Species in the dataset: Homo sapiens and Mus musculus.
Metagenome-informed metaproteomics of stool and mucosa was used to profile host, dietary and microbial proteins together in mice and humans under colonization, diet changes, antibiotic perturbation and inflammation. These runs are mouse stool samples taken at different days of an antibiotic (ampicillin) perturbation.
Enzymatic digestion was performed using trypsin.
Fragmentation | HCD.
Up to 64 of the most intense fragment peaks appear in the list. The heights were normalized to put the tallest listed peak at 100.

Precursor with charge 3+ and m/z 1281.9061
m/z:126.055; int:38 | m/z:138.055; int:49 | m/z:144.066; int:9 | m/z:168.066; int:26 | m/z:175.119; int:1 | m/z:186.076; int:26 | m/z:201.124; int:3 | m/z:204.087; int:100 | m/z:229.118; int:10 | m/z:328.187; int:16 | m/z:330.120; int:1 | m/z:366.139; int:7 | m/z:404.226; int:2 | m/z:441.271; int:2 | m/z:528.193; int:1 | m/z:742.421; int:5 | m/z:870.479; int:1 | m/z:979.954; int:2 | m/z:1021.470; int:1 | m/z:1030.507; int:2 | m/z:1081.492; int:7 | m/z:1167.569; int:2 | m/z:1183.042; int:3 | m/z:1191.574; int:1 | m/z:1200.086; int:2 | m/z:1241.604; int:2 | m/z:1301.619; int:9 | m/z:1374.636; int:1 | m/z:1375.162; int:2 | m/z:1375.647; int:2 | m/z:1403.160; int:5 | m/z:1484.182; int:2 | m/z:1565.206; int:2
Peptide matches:
- DLVIPGWN[Glycan:HexNAc4Hex3Fuc1]SSYHC[Carbamidomethyl]QPQITQR [fairly high, 90%]
Mass error: +3.6 ppm | Bonds covered: 9 of 19 | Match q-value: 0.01 | From protein: Scavenger receptor cysteine-rich domain-containing protein DMBT1 (Dmbt1, Q60997) | Protein positions: 1775-1794 | Species: Mus musculus | Measured neutral mass: 3842.696 Da | Residues whose order the peaks leave open: D1-L2, P5-Y11, P15-I17, T18-Q19
Identified fragments:
HexNAc fragment 138.055
HexNAc fragment 144.066
HexNAc-2H2O 168.066
y1 175.119
HexNAc-H2O 186.076
a2 201.124
HexNAc 204.087
b2 229.118
b3 328.187
HexHexNAc 366.139
y3 404.226
b4 441.271
Hex2HexNAc 528.193
y6 742.421
y7 870.479
y16(2+) 979.954
y8 1030.507
y9 1167.569
Y0(2+) 1200.086
Y1(2+) 1301.619
Y2(2+) 1403.160
Y3(2+) 1484.182
Y4(2+) 1565.206